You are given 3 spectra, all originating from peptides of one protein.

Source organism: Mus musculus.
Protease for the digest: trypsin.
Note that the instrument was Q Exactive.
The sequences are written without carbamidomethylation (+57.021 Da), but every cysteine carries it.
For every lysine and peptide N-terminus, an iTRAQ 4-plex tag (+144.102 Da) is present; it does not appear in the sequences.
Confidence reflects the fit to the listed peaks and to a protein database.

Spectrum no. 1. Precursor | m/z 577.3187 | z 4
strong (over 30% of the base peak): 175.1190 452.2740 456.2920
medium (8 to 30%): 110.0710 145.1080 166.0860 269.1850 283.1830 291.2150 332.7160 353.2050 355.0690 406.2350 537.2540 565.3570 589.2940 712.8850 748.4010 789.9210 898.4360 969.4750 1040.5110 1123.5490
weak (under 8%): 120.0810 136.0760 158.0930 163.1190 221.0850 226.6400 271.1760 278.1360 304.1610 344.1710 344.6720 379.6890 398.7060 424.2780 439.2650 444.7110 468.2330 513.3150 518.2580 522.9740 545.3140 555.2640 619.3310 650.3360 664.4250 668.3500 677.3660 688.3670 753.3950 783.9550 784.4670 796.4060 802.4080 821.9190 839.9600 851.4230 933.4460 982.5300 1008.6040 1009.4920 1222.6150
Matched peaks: immonium H at 110.0710, tag ion at 145.1080, y1-NH3+ at 158.0930, y1+ at 175.1190, b3++ at 226.6400, y2-NH3+ at 271.1760, b4++ at 283.1830, b5++ at 332.7160, b2+ at 353.2050, b6++ at 406.2350, a3+ at 424.2780, y4-NH3+ at 439.2650, b3+ at 452.2740, y4+ at 456.2920, b4+ at 565.3570, b5+ at 664.4250, y12++ at 677.3660, y13++ at 712.8850, y14++ at 748.4010, y15-CH4SO++ at 789.9210, y15++ at 821.9190, y9+ at 982.5300
Best match: AHVIVM(ox)AATNRPNSIDPALR
Posterior probability: 0.99
Lower-ranked matches: -

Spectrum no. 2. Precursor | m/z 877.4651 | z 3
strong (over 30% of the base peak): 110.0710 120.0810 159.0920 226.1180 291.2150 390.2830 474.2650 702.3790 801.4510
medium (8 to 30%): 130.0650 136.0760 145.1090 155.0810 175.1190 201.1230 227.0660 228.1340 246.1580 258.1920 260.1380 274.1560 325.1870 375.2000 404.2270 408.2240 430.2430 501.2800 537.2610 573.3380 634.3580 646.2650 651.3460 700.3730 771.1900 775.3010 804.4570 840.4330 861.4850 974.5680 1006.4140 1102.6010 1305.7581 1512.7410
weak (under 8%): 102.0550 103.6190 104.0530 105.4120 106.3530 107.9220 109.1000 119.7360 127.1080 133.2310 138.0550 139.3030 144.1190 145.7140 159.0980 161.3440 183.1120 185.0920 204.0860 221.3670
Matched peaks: immonium E at 102.0550, tag ion at 145.1090, immonium W at 159.0920, int TV-H2O at 183.1120, int TV at 201.1230, int PQ at 226.1180, int QV at 228.1340, a1+ at 246.1580, b1+ at 274.1560, y1+ at 291.2150, int VPQ at 325.1870, b2+ at 375.2000, y2+ at 390.2830, b3+ at 474.2650, b4+ at 573.3380, y4+ at 634.3580, b5+ at 702.3790, b6+ at 801.4510, y6+ at 804.4570, y7+ at 861.4850, y8+ at 974.5680
Best match: ETVVEVPQVTWEDIGGLEDVK
Posterior probability: 0.99
Lower-ranked matches: -

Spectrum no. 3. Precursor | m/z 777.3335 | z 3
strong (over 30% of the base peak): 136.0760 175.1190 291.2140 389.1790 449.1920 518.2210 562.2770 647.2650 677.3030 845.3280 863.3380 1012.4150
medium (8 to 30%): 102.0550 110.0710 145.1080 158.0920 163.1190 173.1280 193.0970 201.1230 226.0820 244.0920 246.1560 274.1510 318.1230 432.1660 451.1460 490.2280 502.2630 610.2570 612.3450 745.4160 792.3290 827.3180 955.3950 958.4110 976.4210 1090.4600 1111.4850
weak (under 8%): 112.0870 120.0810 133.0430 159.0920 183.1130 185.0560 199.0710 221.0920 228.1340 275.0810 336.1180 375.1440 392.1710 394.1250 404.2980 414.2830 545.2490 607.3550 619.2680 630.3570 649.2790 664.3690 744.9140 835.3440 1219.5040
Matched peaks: immonium E at 102.0550, immonium R-NH3 at 112.0870, immonium C(cam) at 133.0430, immonium Y at 136.0760, tag ion at 145.1080, y1-NH3+ at 158.0920, int SL-CO at 173.1280, y1+ at 175.1190, int SL-H2O at 183.1130, int GY-CO at 193.0970, int SL at 201.1230, int GY at 221.0920, int NE-H2O at 226.0820, int LN at 228.1340, int NE at 244.0920, a1+ at 246.1560, b1+ at 274.1510, int GGC at 275.0810, y2-NH3+ at 318.1230, int GYD at 336.1180, y3-NH3+ at 375.1440, b2+ at 389.1790, y3+ at 392.1710, int YDD at 394.1250, y4-NH3+ at 432.1660, y4+ at 449.1920, int GYDD at 451.1460, a3+ at 490.2280, b3+ at 518.2210, y5-NH3+ at 545.2490, y5+ at 562.2770, a4+ at 619.2680, b4+ at 647.2650, y6+ at 677.3030, y7+ at 792.3290, a6+ at 835.3440, b6-H2O+ at 845.3280, b6+ at 863.3380, y8+ at 955.3950, b7-H2O+ at 958.4110, b7+ at 976.4210, y9+ at 1012.4150, b8+ at 1090.4600, y10+ at 1111.4850, b9+ at 1219.5040
Best match: EDEEESLNEVGYDDIGGCR
Posterior probability: 0.99
Lower-ranked matches: -

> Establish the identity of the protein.
Transitional endoplasmic reticulum ATPase (Vcp, Q01853).

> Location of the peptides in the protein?
EDEEESLNEVGYDDIGGCR (192-210), AHVIVMAATNRPNSIDPALR (339-358), ETVVEVPQVTWEDIGGLEDVK (466-486).

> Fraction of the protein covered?
The coverage comes to 60 of 806 residues, or 7%.